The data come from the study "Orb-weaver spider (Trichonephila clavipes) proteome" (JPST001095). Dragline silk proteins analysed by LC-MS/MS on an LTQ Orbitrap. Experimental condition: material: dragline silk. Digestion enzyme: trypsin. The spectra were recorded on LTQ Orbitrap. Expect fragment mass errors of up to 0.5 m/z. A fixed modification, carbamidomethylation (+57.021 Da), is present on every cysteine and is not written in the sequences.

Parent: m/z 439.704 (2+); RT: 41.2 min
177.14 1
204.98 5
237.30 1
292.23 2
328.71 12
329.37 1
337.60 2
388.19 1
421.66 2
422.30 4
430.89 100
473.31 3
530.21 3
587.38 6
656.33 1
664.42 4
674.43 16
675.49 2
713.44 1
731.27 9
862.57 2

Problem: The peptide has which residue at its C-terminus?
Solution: K = lysine.

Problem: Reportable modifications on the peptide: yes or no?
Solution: No reportable modification.

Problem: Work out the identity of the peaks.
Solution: 430.89 -> precursor-18^2, 674.43 -> y8, 328.71 -> y8-18^2, 731.27 -> y9, 587.38 -> y7, 204.98 -> b2, 530.21 -> y6, 473.31 -> y5, 292.23 -> b3, 675.49 -> y8+i, 177.14 -> a2, 388.19 -> b5-18

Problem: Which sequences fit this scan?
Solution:
* FGSGGPGGDK (0.99)

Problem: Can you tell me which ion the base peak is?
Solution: Identity of m/z 430.89: precursor-18^2 - the whole peptide after loss of water.